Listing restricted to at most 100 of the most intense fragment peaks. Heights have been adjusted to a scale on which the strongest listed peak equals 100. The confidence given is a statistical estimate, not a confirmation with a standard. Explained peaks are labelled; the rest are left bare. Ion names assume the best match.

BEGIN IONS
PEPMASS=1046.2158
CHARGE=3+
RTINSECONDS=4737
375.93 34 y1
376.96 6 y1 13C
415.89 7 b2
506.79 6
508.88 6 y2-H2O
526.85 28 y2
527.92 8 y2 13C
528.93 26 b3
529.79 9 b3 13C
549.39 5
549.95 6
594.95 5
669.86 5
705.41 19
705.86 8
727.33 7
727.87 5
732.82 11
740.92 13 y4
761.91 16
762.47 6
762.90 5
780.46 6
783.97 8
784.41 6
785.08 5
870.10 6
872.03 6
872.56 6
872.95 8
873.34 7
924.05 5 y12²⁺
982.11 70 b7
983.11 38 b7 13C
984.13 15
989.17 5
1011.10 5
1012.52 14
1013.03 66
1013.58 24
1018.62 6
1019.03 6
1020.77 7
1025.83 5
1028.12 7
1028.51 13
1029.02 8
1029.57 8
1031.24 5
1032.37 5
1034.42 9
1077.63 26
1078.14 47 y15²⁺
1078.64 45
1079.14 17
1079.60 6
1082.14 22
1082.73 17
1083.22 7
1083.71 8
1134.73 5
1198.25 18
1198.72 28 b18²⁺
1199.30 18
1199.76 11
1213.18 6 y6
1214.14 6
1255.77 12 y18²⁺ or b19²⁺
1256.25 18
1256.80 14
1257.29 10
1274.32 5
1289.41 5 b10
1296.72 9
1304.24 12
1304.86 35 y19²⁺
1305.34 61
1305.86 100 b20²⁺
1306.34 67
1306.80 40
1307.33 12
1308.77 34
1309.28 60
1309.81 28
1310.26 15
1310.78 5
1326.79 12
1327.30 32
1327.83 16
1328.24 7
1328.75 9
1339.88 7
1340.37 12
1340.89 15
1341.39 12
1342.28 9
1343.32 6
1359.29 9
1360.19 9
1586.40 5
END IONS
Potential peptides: {"(tmt)-DAIPENLPPLTADFAEDK(tmt)DVC(triox)K(tmt)": 0.90}
PTMs: a TMT 6/10/11-plex tag on the N-terminus, a TMT 6/10/11-plex tag on K18, trioxidation on C21 and a TMT 6/10/11-plex tag on K22
Calculated mass: 3135.6254 Da
Precursor error: +0.0 ppm
Bonds covered: 8 of 21
Order taken from the database: D1-A2, P4-L7, P8-L10, T11-E16, D17-K18, D19-V20

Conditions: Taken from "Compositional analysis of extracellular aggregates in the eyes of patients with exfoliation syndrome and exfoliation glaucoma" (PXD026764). The sample analysed here came from Homo sapiens. Sample details: material: lens capsule; fraction: 21% acetonitrile elution step. The digesting enzyme was trypsin. Fragmentation by CID; spectra measured on Orbitrap Fusion. Low-resolution MS/MS; allow 0.5 m/z on fragment masses.